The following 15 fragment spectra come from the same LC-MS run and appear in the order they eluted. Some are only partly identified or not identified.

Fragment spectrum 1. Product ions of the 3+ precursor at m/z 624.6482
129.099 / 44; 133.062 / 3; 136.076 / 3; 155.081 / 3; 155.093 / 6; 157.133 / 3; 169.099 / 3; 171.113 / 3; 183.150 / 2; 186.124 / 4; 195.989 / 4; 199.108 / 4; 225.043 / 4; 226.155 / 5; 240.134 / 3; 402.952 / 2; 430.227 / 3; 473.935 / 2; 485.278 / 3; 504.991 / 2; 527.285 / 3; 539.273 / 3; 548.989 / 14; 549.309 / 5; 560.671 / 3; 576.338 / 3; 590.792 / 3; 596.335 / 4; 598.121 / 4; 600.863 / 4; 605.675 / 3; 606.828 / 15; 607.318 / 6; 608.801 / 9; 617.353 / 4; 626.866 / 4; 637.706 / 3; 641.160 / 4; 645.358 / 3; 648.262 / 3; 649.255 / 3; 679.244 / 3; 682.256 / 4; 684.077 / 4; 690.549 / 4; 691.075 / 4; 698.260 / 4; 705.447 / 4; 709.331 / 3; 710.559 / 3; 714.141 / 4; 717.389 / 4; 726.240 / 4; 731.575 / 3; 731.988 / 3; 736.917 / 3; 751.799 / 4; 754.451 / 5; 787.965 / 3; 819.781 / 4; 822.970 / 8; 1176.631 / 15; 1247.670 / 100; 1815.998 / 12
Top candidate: no peptide assigned

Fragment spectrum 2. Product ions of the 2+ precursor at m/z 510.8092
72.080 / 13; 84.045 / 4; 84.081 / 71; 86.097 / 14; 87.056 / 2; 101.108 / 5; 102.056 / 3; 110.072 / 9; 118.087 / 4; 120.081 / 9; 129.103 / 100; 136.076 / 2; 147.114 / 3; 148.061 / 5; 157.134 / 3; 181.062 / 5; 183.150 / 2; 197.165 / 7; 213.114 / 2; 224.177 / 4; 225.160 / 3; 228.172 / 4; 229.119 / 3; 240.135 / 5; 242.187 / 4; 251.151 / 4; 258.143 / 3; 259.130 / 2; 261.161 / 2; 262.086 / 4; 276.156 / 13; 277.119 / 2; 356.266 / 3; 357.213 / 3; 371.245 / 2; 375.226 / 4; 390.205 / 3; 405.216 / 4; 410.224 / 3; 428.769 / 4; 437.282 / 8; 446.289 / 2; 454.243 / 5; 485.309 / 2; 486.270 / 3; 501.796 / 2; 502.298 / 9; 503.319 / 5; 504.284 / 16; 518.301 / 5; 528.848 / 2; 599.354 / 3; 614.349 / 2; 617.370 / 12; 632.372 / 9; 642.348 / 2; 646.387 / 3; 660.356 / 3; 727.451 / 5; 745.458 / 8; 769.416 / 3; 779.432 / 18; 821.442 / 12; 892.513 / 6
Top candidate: KLFEKVKE
Probability: 0.99
Mods: none | Precursor error: +2.3 ppm | Protein: Fatty acyl-CoA reductase 2 (FAR2, Q96K12) | Location: 63-70 | Organism: Homo sapiens | Residues the ladder does not order: none
Annotation:
m/z 148.061: y1+
m/z 276.156: y2+
m/z 375.226: y3+
m/z 503.319: y4+
m/z 632.372: y5+
m/z 779.432: y6+
m/z 892.513: y7+
m/z 242.187: b2+
m/z 518.301: b4+
m/z 646.387: b5+
m/z 745.458: b6+
m/z 437.282: b7++
m/z 258.143: y2-H2O+
m/z 259.130: y2-NH3+
m/z 357.213: y3-H2O+
m/z 485.309: y4-H2O+
m/z 614.349: y5-H2O+
m/z 224.177: b2-H2O+
m/z 225.160: b2-NH3+
m/z 371.245: b3-H2O+
m/z 727.451: b6-H2O+
m/z 428.769: b7-NH3++
m/z 101.108: a1+
m/z 501.796: parent-H2O++
m/z 502.298: parent-NH3++
m/z 356.266: internal KVK
m/z 390.205: internal LFE
m/z 405.216: internal FEK
m/z 504.284: internal FEKV
m/z 72.080: V immonium
m/z 84.045: E-H2O immonium
m/z 84.081: K-NH3 immonium
m/z 86.097: L/I immonium
m/z 102.056: E immonium
m/z 120.081: F immonium

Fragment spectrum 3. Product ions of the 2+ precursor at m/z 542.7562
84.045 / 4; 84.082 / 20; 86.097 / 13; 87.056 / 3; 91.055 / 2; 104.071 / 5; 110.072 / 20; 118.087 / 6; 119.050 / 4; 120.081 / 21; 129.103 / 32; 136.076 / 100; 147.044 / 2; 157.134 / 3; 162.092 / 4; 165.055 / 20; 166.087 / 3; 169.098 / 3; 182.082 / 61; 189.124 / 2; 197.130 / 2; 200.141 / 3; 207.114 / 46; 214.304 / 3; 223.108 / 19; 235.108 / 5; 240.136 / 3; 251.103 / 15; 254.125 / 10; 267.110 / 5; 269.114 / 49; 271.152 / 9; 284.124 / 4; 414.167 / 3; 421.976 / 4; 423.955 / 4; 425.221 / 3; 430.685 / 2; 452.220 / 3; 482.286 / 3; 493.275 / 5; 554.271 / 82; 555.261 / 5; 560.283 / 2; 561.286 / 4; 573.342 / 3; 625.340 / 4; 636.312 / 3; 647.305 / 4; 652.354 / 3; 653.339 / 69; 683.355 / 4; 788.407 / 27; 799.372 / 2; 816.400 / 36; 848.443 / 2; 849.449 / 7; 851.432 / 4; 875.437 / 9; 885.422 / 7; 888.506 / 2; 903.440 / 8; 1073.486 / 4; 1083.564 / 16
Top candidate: NRPADVYSY
Probability: 0.90
Mods: none | Precursor error: -0.6 ppm | Protein: Phosphatidate phosphatase LPIN1 (LPIN1, Q14693) | Location: 800-808 | Organism: Homo sapiens | Residues the ladder does not order: N1-R2, P3-D5
Annotation:
m/z 182.082: y1+
m/z 269.114: y2+
m/z 271.152: b2+
m/z 554.271: b5+
m/z 653.339: b6+
m/z 816.400: b7+
m/z 903.440: b8+
m/z 452.220: b8++
m/z 251.103: y2-H2O+
m/z 414.167: y3-H2O+
m/z 254.125: b2-NH3+
m/z 636.312: b6-NH3+
m/z 799.372: b7-NH3+
m/z 885.422: b8-H2O+
m/z 87.056: a1+
m/z 625.340: a6+
m/z 788.407: a7+
m/z 875.437: a8+
m/z 169.098: internal PA
m/z 284.124: internal PAD
m/z 136.076: Y immonium

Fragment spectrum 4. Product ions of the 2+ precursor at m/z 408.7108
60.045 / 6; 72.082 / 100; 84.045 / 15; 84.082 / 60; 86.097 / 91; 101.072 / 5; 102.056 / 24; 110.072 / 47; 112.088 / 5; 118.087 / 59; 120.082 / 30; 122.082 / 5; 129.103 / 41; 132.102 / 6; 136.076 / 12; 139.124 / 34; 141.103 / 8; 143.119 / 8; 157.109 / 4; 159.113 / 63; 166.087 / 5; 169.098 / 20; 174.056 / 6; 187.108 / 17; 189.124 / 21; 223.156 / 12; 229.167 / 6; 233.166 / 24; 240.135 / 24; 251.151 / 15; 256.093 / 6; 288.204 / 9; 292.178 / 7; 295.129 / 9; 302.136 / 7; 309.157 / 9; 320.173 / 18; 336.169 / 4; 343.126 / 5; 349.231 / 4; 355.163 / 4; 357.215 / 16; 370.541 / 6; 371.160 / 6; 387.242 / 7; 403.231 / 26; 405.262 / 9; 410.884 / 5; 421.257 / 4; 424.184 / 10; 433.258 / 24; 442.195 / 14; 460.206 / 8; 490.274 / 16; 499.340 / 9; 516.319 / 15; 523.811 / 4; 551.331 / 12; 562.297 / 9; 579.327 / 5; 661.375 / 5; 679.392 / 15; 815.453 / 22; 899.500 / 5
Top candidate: SVDSAPAAV
Probability: 0.90
Mods: none | Precursor error: +5.6 ppm | Protein: RAD51-associated protein 1 (RAD51AP1, Q96B01) | Location: 260-268 | Organism: Homo sapiens | Residues the ladder does not order: S1-V2, S4-A5, P6-A7
Annotation:
m/z 118.087: y1+
m/z 189.124: y2+
m/z 357.215: y4+
m/z 187.108: b2+
m/z 302.136: b3+
m/z 460.206: b5+
m/z 169.098: b2-H2O+
m/z 371.160: b4-H2O+
m/z 442.195: b5-H2O+
m/z 60.045: a1+
m/z 159.113: a2+
m/z 240.135: internal APA
m/z 72.082: V immonium

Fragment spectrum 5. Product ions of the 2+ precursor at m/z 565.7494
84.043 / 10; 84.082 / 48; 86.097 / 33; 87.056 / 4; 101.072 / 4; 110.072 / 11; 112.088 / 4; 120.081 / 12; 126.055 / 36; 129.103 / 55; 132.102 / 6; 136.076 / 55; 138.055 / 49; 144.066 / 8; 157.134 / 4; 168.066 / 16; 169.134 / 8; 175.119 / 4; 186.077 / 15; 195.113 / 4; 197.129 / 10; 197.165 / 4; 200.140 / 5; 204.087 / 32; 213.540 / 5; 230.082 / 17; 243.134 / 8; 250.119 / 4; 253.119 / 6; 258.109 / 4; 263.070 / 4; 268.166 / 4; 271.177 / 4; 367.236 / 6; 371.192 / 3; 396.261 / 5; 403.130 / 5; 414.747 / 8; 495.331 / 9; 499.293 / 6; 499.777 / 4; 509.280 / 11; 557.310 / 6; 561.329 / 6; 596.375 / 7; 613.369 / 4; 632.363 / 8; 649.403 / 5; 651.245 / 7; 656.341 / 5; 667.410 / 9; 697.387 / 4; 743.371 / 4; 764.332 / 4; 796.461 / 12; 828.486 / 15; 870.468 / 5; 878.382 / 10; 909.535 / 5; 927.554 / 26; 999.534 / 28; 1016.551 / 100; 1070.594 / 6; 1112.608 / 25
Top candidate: no peptide assigned

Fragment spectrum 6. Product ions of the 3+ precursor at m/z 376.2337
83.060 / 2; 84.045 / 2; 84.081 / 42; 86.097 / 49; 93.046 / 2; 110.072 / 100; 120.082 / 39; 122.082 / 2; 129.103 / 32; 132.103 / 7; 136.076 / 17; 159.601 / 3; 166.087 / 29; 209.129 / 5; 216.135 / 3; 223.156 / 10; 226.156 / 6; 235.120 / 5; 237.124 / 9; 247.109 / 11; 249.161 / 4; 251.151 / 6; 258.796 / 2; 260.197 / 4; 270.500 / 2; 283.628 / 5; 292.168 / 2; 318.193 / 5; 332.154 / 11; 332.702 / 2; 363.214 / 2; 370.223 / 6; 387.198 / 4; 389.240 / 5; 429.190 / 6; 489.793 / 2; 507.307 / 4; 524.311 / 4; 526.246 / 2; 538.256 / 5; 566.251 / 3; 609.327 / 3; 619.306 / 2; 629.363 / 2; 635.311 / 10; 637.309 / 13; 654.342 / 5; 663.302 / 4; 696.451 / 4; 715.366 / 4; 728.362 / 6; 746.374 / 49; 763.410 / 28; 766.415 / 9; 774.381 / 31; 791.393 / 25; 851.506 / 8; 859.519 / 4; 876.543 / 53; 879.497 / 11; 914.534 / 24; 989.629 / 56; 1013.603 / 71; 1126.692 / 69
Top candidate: no peptide assigned

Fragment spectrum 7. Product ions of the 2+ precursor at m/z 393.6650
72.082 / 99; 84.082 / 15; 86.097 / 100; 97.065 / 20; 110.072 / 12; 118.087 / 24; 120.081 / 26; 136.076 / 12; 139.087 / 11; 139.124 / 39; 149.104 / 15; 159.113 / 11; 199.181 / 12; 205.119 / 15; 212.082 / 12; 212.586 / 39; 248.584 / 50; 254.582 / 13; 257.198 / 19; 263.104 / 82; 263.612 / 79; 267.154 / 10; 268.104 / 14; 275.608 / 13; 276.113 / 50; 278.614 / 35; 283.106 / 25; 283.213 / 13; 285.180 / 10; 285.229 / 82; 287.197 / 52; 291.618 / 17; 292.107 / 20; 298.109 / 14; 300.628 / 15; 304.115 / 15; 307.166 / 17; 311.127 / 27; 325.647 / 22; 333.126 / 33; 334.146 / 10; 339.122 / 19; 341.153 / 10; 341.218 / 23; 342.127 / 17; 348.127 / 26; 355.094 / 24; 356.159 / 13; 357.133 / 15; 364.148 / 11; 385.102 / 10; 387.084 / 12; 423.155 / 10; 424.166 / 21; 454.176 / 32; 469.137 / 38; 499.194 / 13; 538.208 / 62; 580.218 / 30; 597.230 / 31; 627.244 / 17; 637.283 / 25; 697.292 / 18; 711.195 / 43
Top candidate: no reliable match

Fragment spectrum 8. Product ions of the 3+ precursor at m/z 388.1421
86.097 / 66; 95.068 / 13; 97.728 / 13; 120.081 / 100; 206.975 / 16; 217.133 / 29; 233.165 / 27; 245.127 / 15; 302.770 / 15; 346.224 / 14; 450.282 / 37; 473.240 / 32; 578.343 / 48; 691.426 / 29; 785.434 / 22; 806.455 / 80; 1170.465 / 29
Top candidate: no reliable match
A peptide near this m/z would explain some peaks: PFLDIQKRF [z=3] - b2+ 245.127, y3+ 450.282, b4+ 473.240, y4+ 578.343, y5+ 691.426, y6+ 806.455

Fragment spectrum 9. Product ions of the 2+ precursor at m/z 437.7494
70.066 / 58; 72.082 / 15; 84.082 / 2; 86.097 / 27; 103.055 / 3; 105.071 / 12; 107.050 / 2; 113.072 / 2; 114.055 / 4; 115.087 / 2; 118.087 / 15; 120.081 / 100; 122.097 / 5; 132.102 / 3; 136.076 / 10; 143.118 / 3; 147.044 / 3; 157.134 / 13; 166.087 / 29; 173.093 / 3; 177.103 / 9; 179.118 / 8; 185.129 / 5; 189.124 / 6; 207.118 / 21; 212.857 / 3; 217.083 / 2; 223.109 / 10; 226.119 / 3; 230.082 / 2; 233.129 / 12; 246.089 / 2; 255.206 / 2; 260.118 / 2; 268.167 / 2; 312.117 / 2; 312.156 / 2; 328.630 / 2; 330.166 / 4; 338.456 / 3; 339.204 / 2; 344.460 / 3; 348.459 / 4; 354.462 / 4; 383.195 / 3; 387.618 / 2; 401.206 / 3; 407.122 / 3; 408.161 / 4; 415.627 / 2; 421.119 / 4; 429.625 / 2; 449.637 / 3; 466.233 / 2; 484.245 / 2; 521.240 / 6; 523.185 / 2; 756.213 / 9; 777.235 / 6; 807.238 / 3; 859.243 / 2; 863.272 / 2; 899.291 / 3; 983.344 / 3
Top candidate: no confident match

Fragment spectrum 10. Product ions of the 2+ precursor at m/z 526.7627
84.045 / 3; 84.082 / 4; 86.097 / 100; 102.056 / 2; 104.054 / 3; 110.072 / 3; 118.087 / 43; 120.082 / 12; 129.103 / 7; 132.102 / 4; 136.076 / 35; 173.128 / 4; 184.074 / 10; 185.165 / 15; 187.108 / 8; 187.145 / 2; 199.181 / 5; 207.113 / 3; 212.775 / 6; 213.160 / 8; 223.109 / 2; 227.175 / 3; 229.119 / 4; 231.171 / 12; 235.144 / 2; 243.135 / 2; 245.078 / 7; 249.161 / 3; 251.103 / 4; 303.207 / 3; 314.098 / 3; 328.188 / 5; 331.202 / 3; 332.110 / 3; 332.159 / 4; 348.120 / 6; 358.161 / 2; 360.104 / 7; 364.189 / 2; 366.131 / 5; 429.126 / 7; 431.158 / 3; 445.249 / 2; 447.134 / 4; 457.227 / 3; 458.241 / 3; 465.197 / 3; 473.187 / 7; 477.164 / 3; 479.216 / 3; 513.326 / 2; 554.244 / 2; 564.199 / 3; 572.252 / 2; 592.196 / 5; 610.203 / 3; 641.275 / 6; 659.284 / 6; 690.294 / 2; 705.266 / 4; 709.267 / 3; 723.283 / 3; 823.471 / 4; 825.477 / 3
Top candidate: VLDEDSYLV
Probability: 0.95
Mods: none | Precursor error: +3.3 ppm | Protein: Vacuolar protein sorting-associated protein 16 homolog (VPS16, Q9H269) | Location: 302-310 | Organism: Homo sapiens | Residues the ladder does not order: V1-L2
Annotation:
m/z 118.087: y1+
m/z 231.171: y2+
m/z 213.160: b2+
m/z 328.188: b3+
m/z 457.227: b4+
m/z 572.252: b5+
m/z 659.284: b6+
m/z 554.244: b5-H2O+
m/z 641.275: b6-H2O+
m/z 185.165: a2+
m/z 223.109: internal SY-CO
m/z 229.119: internal LD
m/z 245.078: internal DE
m/z 251.103: internal SY
m/z 314.098: internal EDS-H2O
m/z 332.110: internal EDS
m/z 348.120: internal DSY-H2O
m/z 358.161: internal LDE
m/z 360.104: internal DED
m/z 364.189: internal SYL
m/z 366.131: internal DSY
m/z 447.134: internal DEDS
m/z 473.187: internal LDED
m/z 479.216: internal DSYL
m/z 84.045: E-H2O immonium
m/z 86.097: L/I immonium
m/z 102.056: E immonium
m/z 136.076: Y immonium

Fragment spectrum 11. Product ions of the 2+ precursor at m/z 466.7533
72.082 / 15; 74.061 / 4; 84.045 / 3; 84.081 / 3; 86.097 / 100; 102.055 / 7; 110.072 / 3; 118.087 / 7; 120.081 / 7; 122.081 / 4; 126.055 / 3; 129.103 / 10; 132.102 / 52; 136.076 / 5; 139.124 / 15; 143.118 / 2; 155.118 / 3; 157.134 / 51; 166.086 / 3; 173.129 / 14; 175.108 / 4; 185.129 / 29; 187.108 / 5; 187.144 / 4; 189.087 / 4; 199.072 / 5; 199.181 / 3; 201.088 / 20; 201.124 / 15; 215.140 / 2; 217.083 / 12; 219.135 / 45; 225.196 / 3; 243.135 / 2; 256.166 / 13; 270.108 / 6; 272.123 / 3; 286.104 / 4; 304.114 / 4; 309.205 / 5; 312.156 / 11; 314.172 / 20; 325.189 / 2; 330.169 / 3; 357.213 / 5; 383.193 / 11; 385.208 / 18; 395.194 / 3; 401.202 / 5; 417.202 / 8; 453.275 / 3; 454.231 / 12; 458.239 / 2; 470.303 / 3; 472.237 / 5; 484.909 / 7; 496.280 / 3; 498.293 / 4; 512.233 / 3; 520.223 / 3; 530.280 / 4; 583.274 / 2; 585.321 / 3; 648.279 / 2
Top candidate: ALAELSESL
Probability: 0.98
Mods: none | Precursor error: +6.2 ppm | Protein: Probable E3 ubiquitin-protein ligase IRF2BPL (IRF2BPL, Q9H1B7) | Location: 353-361 | Organism: Homo sapiens | Residues the ladder does not order: A1-L2
Annotation:
m/z 132.102: y1+
m/z 219.135: y2+
m/z 185.129: b2+
m/z 256.166: b3+
m/z 385.208: b4+
m/z 498.293: b5+
m/z 585.321: b6+
m/z 201.124: y2-H2O+
m/z 330.169: y3-H2O+
m/z 417.202: y4-H2O+
m/z 530.280: y5-H2O+
m/z 157.134: a2+
m/z 357.213: a4+
m/z 458.239: parent-NH3++
m/z 189.087: internal SE-CO
m/z 199.072: internal SE-H2O
m/z 201.088: internal AE
m/z 215.140: internal EL-CO
m/z 217.083: internal SE
m/z 243.135: internal EL
m/z 286.104: internal SES-H2O
m/z 304.114: internal SES
m/z 314.172: internal LAE
m/z 401.202: internal AELS
m/z 84.045: E-H2O immonium
m/z 86.097: L/I immonium
m/z 102.055: E immonium

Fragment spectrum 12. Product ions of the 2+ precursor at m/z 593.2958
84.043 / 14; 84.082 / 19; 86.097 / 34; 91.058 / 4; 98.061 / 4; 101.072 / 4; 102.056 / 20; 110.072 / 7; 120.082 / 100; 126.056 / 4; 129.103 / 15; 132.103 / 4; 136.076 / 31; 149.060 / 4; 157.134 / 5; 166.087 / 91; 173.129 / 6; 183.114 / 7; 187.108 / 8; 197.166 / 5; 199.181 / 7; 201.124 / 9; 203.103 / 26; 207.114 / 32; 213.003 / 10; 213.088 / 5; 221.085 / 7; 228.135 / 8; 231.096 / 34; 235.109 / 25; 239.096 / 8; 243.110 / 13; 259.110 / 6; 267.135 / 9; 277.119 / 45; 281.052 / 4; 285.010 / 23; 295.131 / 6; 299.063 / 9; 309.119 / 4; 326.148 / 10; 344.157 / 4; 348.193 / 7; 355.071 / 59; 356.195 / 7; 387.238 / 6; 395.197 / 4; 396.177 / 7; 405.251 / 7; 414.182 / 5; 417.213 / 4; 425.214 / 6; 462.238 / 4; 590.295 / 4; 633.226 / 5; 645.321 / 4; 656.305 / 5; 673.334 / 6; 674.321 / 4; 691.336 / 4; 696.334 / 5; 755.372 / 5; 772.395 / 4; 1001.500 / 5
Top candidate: AYLNQTVTEF
Probability: 0.99
Mods: none | Precursor error: +4.8 ppm | Protein: Ubiquitin carboxyl-terminal hydrolase 47 (USP47, Q96K76) | Location: 736-745 | Organism: Homo sapiens | Residues the ladder does not order: A1-Y2, T6-V7
Annotation:
m/z 166.087: y1+
m/z 295.131: y2+
m/z 396.177: y3+
m/z 235.109: b2+
m/z 348.193: b3+
m/z 462.238: b4+
m/z 590.295: b5+
m/z 277.119: y2-H2O+
m/z 673.334: b6-H2O+
m/z 674.321: b6-NH3+
m/z 772.395: b7-H2O+
m/z 207.114: a2+
m/z 173.129: internal TV-CO
m/z 183.114: internal TV-H2O
m/z 201.124: internal TV
m/z 228.135: internal LN
m/z 243.110: internal NQ
m/z 326.148: internal NQT-H2O
m/z 344.157: internal NQT
m/z 356.195: internal LNQ
m/z 84.043: E-H2O immonium
m/z 86.097: L/I immonium
m/z 101.072: Q immonium
m/z 102.056: E immonium
m/z 120.082: F immonium
m/z 136.076: Y immonium

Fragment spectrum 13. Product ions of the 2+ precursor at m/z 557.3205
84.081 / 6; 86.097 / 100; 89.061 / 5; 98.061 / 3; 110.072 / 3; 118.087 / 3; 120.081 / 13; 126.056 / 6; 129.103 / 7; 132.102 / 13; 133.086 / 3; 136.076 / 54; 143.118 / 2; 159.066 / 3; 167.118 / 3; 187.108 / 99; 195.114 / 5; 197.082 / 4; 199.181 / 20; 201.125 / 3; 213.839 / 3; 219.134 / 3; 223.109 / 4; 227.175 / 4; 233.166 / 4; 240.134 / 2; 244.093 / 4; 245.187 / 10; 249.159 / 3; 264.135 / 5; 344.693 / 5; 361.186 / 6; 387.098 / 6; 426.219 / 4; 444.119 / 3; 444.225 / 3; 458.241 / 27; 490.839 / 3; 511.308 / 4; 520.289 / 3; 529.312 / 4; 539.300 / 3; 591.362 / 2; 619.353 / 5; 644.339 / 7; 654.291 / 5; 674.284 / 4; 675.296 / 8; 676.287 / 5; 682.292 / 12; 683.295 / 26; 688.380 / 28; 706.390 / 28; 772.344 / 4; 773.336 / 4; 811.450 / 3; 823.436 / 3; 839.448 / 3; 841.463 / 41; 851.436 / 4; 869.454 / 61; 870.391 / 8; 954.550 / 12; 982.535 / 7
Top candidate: RLYSVSYLL
Probability: 0.90
Mods: none | Precursor error: +3.1 ppm | Protein: Filamin-A (FLNA, P21333) | Location: 2612-2620 | Organism: Homo sapiens | Residues the ladder does not order: R1-S4
Annotation:
m/z 132.102: y1+
m/z 245.187: y2+
m/z 520.289: b4+
m/z 619.353: b5+
m/z 706.390: b6+
m/z 869.454: b7+
m/z 982.535: b8+
m/z 227.175: y2-H2O+
m/z 688.380: b6-H2O+
m/z 344.693: b6-H2O++
m/z 851.436: b7-H2O+
m/z 591.362: a5+
m/z 841.463: a7+
m/z 187.108: internal SV
m/z 86.097: L/I immonium
m/z 136.076: Y immonium

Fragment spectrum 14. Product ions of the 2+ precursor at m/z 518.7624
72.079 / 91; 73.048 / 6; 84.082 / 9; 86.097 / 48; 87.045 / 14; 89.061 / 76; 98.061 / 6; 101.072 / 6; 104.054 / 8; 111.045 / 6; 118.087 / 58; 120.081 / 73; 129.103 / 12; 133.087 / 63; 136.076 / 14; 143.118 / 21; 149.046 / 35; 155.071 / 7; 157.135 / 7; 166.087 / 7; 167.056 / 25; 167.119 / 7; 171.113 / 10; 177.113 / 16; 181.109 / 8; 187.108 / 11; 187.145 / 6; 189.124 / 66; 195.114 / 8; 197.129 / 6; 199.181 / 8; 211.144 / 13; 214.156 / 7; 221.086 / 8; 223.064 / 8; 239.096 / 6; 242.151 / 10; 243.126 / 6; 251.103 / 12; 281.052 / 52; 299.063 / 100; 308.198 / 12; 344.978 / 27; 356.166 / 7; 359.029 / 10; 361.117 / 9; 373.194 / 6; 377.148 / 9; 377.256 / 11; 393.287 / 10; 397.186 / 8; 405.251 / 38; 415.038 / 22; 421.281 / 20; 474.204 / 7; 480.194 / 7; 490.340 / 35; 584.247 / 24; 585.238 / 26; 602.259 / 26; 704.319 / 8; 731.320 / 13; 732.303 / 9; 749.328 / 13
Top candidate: QLMNDFVAV
Probability: 0.98
Mods: none | Precursor error: +4.2 ppm | Protein: Activin receptor type-2B (ACVR2B, Q13705) | Location: 208-216 | Organism: Homo sapiens | Residues the ladder does not order: Q1-L2, N4-D5
Annotation:
m/z 118.087: y1+
m/z 189.124: y2+
m/z 242.151: b2+
m/z 373.194: b3+
m/z 602.259: b5+
m/z 749.328: b6+
m/z 171.113: y2-H2O+
m/z 356.166: b3-NH3+
m/z 584.247: b5-H2O+
m/z 585.238: b5-NH3+
m/z 731.320: b6-H2O+
m/z 732.303: b6-NH3+
m/z 101.072: a1+
m/z 214.156: a2+
m/z 361.117: internal MND
m/z 377.148: internal NDF
m/z 474.204: internal LMND
m/z 72.079: V immonium
m/z 86.097: L/I immonium
m/z 104.054: M immonium
m/z 120.081: F immonium

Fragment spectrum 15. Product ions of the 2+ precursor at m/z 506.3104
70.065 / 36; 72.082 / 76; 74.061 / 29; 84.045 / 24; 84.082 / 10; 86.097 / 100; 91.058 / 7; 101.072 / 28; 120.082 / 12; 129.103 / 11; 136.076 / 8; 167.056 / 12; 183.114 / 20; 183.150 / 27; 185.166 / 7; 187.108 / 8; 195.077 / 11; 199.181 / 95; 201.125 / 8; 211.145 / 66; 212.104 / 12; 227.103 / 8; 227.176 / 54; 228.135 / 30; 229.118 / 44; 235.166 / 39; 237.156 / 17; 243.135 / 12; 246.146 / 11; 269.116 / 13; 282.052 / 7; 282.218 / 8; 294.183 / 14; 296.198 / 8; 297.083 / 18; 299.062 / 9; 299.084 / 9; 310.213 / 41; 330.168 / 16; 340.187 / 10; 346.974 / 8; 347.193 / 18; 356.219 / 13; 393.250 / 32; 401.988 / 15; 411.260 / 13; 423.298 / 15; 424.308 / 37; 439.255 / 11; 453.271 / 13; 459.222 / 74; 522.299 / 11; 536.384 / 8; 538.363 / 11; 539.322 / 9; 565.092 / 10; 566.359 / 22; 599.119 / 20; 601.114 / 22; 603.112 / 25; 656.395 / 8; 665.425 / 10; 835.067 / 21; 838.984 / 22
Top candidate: LLEPLVTQV
Probability: 0.95
Mods: none | Precursor error: +5.0 ppm | Residues the ladder does not order: Q8-V9
Annotation:
m/z 246.146: y2+
m/z 347.193: y3+
m/z 656.395: y6+
m/z 227.176: b2+
m/z 356.219: b3+
m/z 453.271: b4+
m/z 566.359: b5+
m/z 665.425: b6+
m/z 228.135: y2-H2O+
m/z 229.118: y2-NH3+
m/z 330.168: y3-NH3+
m/z 199.181: a2+
m/z 538.363: a5+
m/z 310.213: internal PLV
m/z 340.187: internal LEP
m/z 411.260: internal PLVT
m/z 439.255: internal EPLV
m/z 539.322: internal PLVTQ
m/z 70.065: P immonium
m/z 72.082: V immonium
m/z 74.061: T immonium
m/z 84.045: E-H2O immonium
m/z 86.097: L/I immonium
m/z 101.072: Q immonium

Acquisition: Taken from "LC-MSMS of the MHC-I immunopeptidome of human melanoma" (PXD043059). Sample organism: Homo sapiens. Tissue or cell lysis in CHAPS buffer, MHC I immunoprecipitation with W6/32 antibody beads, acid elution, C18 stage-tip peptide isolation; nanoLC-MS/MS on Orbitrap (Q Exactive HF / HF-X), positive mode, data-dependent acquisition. Conditions of this sample: extract: MHC class I immunoprecipitated peptides. The peptides were analyzed without enzymatic digestion.